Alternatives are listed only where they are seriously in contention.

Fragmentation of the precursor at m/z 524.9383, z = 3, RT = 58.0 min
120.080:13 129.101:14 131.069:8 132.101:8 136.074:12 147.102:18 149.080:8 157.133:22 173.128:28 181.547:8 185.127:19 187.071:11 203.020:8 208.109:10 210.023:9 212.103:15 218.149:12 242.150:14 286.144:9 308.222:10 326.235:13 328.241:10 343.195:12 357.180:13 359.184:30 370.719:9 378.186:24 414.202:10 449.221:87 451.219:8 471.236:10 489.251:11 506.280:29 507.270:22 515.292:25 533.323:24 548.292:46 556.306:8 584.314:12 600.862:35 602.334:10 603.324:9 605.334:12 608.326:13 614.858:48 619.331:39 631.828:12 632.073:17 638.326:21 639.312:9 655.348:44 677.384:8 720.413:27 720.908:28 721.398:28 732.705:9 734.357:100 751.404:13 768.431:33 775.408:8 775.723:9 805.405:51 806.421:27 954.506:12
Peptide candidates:
* ALLQDNIADAVAC(cam)AK	0.99
Monoisotopic mass: 1571.7977 Da | Error: -3.0 ppm | Intensity explained: 43% | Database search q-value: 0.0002 | From protein: Lysozyme C (LYZ, P61626) | Position in protein: 101-115 | Protein's organism: Homo sapiens
Peak identities: y2 218.15 | y3 378.19 | y4 449.22 | y5 548.29 | y6 619.33 | y7 734.36 | y8 805.41 | b2 185.13 | b6 655.35 | b7 768.43 | b9 954.51 | b6-NH3 638.33 | b7-NH3 751.40 | a2 157.13 | int. DAV 286.14 | int. LQD 357.18 | int. DNIA 414.20

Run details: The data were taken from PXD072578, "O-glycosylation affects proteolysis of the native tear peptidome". The sample material stems from Homo sapiens. Endogenous (native) tear fluid peptides were profiled to characterise circulating O-glycopeptides and how O-glycan proximity affects proteolytic cleavage. Tear fluid from two individual donors and one pooled sample was analysed label-free without enzymatic digestion. No protease was used to prepare these peptides. Fragmentation: HCD; instrument: Orbitrap Eclipse.